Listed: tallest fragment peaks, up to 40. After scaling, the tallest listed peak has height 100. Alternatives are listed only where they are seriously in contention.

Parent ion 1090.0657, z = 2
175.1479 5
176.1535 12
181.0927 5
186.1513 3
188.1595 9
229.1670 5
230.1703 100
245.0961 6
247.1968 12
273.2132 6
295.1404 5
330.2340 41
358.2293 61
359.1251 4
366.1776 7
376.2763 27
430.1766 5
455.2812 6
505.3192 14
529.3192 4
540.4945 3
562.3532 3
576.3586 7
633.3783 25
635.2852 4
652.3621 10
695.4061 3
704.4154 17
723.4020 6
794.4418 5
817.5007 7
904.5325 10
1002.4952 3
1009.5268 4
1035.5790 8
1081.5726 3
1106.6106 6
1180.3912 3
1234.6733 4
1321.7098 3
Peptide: (+229.16)-QPM(+15.99)NAASGAAMSLAGAEK(+229.16)
ID confidence: 99%
Mods: a TMT 6/10/11-plex tag on the N-terminus, oxidation on M3 and a TMT 6/10/11-plex tag on K18
Calculated monoisotopic mass: 2178.1179 Da
Explained intensity: 79%
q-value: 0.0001
Source protein: Amino acid transporter heavy chain SLC3A2 (SLC3A2, P08195)
Neutral mass: 2178.117 Da
Order not fixed by the main ion series: M3-A6
Ion assignments:
tag ion	230.1703
b1	358.2293
a1	330.2340
y1	376.2763
y4	633.3783
y5	704.4154
y2	505.3192
y7	904.5325
b4-CH4SO	652.3621
y8	1035.5790
y3	576.3586
y6	817.5007
y9	1106.6106
internal-PM(+15.99)	245.0961
b2	455.2812
b5-CH4SO	723.4020
internal-PM(+15.99)NA	430.1766
b6-CH4SO	794.4418
b9-CH4SO	1009.5268
y11	1234.6733
b8	1002.4952
y12	1321.7098

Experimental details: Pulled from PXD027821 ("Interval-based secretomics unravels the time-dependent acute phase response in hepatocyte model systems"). The sample was taken from Homo sapiens. The study measures time-resolved protein secretion of the hepatocyte cell lines HepG2 and HepaRG after acute-phase stimulation with IL1b or IL6, using short serum-free collection windows over several days. It also tests ADAM and matrix metalloprotease inhibitors, such as TAPI-0, for their effect on cell surface shedding. Samples were multiplexed with TMT labels. The protein sample was treated with trypsin for digestion. The data come from Q Exactive.